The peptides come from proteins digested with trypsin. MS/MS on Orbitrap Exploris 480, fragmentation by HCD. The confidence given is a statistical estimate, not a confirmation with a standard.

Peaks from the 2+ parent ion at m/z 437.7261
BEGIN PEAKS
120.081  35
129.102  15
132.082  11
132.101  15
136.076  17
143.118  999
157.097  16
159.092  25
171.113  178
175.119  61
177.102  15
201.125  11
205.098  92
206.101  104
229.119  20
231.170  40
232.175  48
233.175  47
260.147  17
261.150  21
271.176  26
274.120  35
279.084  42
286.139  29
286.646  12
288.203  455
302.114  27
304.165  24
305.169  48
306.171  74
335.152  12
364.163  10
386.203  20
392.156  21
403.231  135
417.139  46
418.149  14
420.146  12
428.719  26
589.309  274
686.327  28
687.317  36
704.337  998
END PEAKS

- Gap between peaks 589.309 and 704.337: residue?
  Between the peaks lies a gap of 115.028, matching aspartate (D), for which the residue mass is 115.027.

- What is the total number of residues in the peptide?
  Peptide length = 7 residues.

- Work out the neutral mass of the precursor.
  873.438 Da, calculated as (m/z − 1.00728) × 2.

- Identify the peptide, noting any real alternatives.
  LGDWVER [90%]

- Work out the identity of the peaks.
  143.118 a2; 704.337 y5; 589.309 y4; 171.113 b2; 403.231 y3; 175.119 y1; 274.120 internal DW-CO; 286.139 b3; 686.327 y5-H2O; 302.114 internal DW; 428.719 p-H2O²⁺; 159.092 Imm-W; 304.165 y2; 229.119 internal VE; 386.203 y3-NH3; 286.646 y4-NH3²⁺; 201.125 internal VE-CO

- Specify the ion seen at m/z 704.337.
  Identity of m/z 704.337: y5 - the last 5 residues (DWVER), charge 1+.